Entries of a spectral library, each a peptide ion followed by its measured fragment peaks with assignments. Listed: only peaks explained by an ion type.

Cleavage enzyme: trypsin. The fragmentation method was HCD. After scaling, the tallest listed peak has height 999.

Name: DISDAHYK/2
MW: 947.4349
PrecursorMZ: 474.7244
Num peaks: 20
110.072 142 H immonium
129.103 17 y1-H2O
130.086 13 y1-NH3
147.113 22 y1
181.109 16 int AH-CO
201.124 999 a2
209.104 39 int AH
229.119 60 b2
273.137 16 int HY-CO
301.130 32 int HY
310.178 59 y2
324.131 26 int DAH
360.670 14 y6 2+
372.168 23 int AHY
411.163 162 int SDAH
447.236 59 y3
518.274 88 y4
633.301 39 y5
702.317 19 y6-H2O
720.333 296 y6
Est. probability: 99%

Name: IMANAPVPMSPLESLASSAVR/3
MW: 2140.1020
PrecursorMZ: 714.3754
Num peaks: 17
175.120 920 y1
217.135 999 a2
245.130 951 b2
298.122 209 int PMS-H2O
316.132 310 int PMS
388.166 201 int MANA
501.251 235 b5
519.290 614 y5
590.329 988 y6
680.354 202 b7-NH3
697.376 553 b7
703.417 252 y7
773.422 266 y8-NH3
790.445 652 y8
919.491 580 y9
1129.626 460 y11
1216.665 221 y12
Est. probability: 99%

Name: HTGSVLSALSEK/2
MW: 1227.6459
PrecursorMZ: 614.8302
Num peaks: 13
110.072 999 H immonium
129.103 641 y1-H2O
130.087 170 y1-NH3
147.114 308 y1
239.115 237 b2
258.145 75 y2-H2O
363.189 184 y3
476.273 80 y4
605.827 236 parent-H2O 2+
634.347 112 y6
735.386 116 b8-H2O
990.547 157 y10
1091.596 141 y11
Est. probability: 99%

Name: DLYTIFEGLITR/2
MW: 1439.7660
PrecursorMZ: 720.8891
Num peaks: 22
120.081 525 F immonium
136.076 999 Y immonium
171.114 91 int GL
175.119 183 y1
187.145 138 int TI-CO
197.130 161 int TI-H2O
201.124 599 a2
215.140 174 int TI
229.119 292 b2
247.110 122 int YT-H2O
261.161 68 int IF
265.119 95 int YT
276.168 70 y2
392.185 102 b3
475.218 204 b4-H2O
493.233 98 b4
559.360 254 y5
688.403 215 y6
835.470 719 y7
948.553 292 y8
1049.602 398 y9
1212.667 100 y10
Est. probability: 99%